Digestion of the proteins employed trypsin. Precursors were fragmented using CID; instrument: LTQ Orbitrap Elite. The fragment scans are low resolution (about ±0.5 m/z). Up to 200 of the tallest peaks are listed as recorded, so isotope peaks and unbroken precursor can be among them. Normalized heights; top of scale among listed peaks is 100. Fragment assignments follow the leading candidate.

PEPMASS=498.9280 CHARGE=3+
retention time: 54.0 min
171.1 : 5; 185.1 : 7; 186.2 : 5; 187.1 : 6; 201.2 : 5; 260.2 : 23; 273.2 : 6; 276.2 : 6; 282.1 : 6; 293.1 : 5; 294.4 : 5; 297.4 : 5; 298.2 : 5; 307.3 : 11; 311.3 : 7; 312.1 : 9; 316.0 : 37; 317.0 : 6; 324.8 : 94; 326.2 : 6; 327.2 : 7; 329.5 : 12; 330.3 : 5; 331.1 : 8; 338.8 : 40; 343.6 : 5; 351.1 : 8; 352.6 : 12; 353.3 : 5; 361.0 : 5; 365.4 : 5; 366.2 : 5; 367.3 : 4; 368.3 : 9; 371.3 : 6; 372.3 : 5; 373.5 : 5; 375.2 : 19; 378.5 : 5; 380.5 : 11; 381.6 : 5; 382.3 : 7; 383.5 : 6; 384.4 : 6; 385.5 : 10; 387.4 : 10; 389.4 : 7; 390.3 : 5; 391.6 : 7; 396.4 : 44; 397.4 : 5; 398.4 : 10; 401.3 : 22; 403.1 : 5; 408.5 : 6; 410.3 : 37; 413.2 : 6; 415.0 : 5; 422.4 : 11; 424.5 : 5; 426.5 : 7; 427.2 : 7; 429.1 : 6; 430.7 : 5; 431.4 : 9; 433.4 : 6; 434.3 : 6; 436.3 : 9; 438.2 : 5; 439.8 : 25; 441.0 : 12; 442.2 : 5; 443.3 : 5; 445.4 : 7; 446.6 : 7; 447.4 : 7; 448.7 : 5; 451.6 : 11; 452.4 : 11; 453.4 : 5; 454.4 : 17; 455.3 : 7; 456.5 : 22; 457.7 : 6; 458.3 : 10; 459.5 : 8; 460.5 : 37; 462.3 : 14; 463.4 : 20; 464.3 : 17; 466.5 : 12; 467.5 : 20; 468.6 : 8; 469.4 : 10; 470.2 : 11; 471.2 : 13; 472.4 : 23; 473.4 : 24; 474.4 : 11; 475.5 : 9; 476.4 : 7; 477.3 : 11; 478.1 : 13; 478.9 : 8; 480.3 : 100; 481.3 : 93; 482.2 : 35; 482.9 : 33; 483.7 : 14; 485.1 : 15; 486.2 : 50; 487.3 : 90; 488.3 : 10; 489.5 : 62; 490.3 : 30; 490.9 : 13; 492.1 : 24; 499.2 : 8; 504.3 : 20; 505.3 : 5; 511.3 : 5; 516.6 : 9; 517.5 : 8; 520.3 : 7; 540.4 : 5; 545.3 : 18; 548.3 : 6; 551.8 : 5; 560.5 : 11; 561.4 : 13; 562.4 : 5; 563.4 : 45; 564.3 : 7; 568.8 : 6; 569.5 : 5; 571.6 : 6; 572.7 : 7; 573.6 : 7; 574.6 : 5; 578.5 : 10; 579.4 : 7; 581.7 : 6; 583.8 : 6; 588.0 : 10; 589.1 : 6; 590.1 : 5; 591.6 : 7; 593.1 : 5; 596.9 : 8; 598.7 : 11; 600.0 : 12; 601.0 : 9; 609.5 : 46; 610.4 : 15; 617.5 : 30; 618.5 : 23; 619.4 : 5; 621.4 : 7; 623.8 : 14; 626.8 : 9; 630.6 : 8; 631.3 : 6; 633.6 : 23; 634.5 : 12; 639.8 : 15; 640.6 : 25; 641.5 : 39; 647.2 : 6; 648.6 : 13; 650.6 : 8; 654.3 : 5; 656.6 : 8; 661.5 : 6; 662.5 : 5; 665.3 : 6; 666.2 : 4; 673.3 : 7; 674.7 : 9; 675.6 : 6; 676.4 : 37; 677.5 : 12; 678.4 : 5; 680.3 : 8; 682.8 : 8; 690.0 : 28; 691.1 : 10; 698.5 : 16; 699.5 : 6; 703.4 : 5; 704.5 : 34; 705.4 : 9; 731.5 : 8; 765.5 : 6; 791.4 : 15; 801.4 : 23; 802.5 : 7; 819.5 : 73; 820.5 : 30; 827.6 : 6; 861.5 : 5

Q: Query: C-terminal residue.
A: Lysine, K.

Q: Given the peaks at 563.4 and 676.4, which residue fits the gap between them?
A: They sit 113.0 apart, and that matches leucine or isoleucine (L/I) (residue mass 113.1).

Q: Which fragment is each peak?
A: 260.2 (y2 +IK); 375.2 (y3 +D); 504.3 (y4 +E); 617.5 (y5 +L); 704.5 (y6 +S); 819.5 (y7 +D); 410.3 (y7++); 276.2 (b2 +FK); 462.3 (b4 +AD); 563.4 (b5 +T); 676.4 (b6 +I); 338.8 (b6++); 791.4 (b7 +D); 396.4 (b7++); 439.8 (b8++ +S); 545.3 (b5-H2O); 609.5 (b11-H2O++); 487.3 (b9-H2O++ or y4-NH3); 505.3 (y4 iso1); 564.3 (b5 iso1); 677.5 (b6 iso1); 705.4 (y6 iso1); 820.5 (y7 iso1)

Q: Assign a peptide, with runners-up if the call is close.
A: FKADTIDSLEDIK (confident, 99%)

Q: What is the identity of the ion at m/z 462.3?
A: The m/z 462.3 peak is b4, meaning the first 4 residues (FKAD), charge 1+.

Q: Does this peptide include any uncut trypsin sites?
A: 1, after K2.

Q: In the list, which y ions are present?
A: y2, y3, y4, y5, y6 and y7.